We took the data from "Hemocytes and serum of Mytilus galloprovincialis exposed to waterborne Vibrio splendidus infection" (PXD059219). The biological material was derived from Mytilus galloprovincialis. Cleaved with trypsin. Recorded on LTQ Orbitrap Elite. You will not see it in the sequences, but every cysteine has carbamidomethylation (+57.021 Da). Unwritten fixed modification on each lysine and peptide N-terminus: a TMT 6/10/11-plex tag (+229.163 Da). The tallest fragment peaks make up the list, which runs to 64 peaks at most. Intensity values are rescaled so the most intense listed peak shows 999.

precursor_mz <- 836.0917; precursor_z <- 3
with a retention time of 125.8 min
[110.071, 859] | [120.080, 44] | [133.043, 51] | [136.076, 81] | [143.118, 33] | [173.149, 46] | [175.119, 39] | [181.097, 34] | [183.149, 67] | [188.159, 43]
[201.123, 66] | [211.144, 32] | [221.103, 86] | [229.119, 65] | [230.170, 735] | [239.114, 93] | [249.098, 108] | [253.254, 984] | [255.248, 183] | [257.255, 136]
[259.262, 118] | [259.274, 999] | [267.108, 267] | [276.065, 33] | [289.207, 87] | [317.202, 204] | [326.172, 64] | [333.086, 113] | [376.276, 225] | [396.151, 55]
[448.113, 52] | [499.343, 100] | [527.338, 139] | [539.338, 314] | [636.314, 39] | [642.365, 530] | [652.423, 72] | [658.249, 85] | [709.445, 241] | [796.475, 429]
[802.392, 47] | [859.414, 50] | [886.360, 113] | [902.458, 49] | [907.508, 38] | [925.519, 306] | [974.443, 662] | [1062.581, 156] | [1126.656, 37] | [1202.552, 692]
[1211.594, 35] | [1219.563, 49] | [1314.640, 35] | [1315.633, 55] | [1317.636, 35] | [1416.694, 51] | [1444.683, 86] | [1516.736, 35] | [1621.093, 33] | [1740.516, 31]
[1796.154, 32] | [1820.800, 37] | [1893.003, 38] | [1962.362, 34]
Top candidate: SPLDCGDIDIEHESGIYK
Probability correct: 0.99
Modifications: only the fixed ones | Elemental formula: C103[13C]8H174N24[15N]2O37S | Theoretical neutral mass: 2505.2463 Da | Precursor error: +2.8 ppm | Matched intensity: 68% | Precursor neutral mass: 2505.253 Da | Residues the ladder does not order: P2-L3, I8-D9
Fragment assignments:
[110.071, 859] <immonium H> | [120.080, 44] <?> | [133.043, 51] <immonium C(cam)> | [136.076, 81] <immonium Y> | [143.118, 33] <?> | [173.149, 46] <?> | [175.119, 39] <?> | [181.097, 34] <?> | [183.149, 67] <int(PL-CO)> | [188.159, 43] <?>
[201.123, 66] <int(LD-CO)> | [211.144, 32] <int(PL)> | [221.103, 86] <?> | [229.119, 65] <int(LD)> | [230.170, 735] <tag ion> | [239.114, 93] <int(EH-CO)> | [249.098, 108] <int(EH-H2O)> | [253.254, 984] <?> | [255.248, 183] <?> | [257.255, 136] <?>
[259.262, 118] <?> | [259.274, 999] <?> | [267.108, 267] <int(EH)> | [276.065, 33] <int(DC)> | [289.207, 87] <a1> | [317.202, 204] <b1> | [326.172, 64] <int(PLD)> | [333.086, 113] <int(DCG)> | [376.276, 225] <y1> | [396.151, 55] <int(EHE)>
[448.113, 52] <int(DCGD)> | [499.343, 100] <a3> | [527.338, 139] <b3> | [539.338, 314] <y2> | [636.314, 39] <?> | [642.365, 530] <b4> | [652.423, 72] <y3> | [658.249, 85] <int(PLDCGD)> | [709.445, 241] <y4> | [796.475, 429] <y5>
[802.392, 47] <b5> | [859.414, 50] <b6> | [886.360, 113] <?> | [902.458, 49] <?> | [907.508, 38] <y6-H2O> | [925.519, 306] <y6> | [974.443, 662] <b7> | [1062.581, 156] <y7> | [1126.656, 37] <?> | [1202.552, 692] <b9>
[1211.594, 35] <?> | [1219.563, 49] <?> | [1314.640, 35] <?> | [1315.633, 55] <b10> | [1317.636, 35] <?> | [1416.694, 51] <a11> | [1444.683, 86] <b11> | [1516.736, 35] <?> | [1621.093, 33] <?> | [1740.516, 31] <?>
[1796.154, 32] <?> | [1820.800, 37] <?> | [1893.003, 38] <?> | [1962.362, 34] <?>